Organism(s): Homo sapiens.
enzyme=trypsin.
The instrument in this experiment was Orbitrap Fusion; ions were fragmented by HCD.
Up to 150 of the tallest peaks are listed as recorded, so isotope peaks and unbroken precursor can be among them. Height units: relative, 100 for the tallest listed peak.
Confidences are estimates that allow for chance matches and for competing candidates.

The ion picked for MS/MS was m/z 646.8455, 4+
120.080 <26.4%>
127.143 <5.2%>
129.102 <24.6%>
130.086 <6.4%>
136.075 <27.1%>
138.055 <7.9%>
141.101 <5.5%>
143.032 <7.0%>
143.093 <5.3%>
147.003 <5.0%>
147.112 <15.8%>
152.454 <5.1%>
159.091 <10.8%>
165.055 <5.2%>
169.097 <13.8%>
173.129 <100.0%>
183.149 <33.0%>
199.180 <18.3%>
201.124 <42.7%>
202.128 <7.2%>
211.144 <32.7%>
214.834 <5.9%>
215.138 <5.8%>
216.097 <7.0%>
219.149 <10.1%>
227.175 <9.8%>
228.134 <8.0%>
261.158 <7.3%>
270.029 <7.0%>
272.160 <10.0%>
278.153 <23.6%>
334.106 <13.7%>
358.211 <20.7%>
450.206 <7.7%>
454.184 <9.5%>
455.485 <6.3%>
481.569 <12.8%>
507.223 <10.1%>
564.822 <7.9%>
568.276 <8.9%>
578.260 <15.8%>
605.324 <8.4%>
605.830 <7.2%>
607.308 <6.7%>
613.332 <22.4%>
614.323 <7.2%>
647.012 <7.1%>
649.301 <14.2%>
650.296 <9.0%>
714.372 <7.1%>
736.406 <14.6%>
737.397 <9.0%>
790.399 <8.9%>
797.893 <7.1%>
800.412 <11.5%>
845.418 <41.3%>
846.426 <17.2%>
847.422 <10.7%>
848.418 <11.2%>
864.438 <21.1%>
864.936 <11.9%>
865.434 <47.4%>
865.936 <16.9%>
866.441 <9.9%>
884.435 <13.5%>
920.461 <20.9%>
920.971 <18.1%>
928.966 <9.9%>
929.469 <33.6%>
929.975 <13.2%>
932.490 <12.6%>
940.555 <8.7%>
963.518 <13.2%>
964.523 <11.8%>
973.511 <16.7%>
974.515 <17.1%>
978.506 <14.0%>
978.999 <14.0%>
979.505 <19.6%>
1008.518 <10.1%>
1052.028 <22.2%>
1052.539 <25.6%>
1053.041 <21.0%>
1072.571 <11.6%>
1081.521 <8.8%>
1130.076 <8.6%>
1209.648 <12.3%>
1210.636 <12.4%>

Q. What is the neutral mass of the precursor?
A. Take the m/z, subtract 1.00728, multiply what remains by 4, and you get 2583.353 Da.

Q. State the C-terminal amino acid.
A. Lysine, i.e. K.

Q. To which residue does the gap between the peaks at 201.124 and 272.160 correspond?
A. The residue mass of alanine (A) is 71.037, which matches the gap of 71.036.

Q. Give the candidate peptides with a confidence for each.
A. SIAPLFVQENYIHVKPVAAGGDMK
Posterior probability: 99%

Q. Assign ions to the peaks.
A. 120.08 is Imm-F, 129.10 is y1-H2O, 130.09 is y1-NH3, 136.08 is Imm-Y, 141.10 is AP-CO internal, 147.11 is y1, 169.10 is AP internal, 173.13 is a2, 183.15 is PL-CO internal, 201.12 is b2, 202.13 is b2 M+1, 211.14 is PL internal, 228.13 is VQ internal, 261.16 is LF internal, 272.16 is b3, 278.15 is y2, 358.21 is PLF internal, 450.21 is y4, 507.22 is y5, 578.26 is y6, 605.32 is y12(2+), 605.83 is y12(2+) M+1, 649.30 is y7, 800.41 is y15(2+), 845.42 is y9, 846.43 is y9 M+1, 847.42 is y9 M+2, 848.42 is y9 M+3, 920.46 is y17-NH3(2+), 920.97 is y17-NH3(2+) M+1, 928.97 is y17(2+), 973.51 is y10, 974.52 is y10 M+1, 978.51 is y18(2+), 1052.03 is y19(2+), 1052.54 is y19(2+) M+1, 1053.04 is y19(2+) M+2, 1072.57 is y11, 1209.65 is y12, 1210.64 is b23-H2O(2+)

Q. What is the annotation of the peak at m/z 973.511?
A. m/z 973.511 is assigned as y10, that is, the last 10 residues (KPVAAGGDMK), charge 1+.

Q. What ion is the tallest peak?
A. The ion a2 accounts for m/z 173.129: the first 2 residues (SI), charge 1+, minus CO.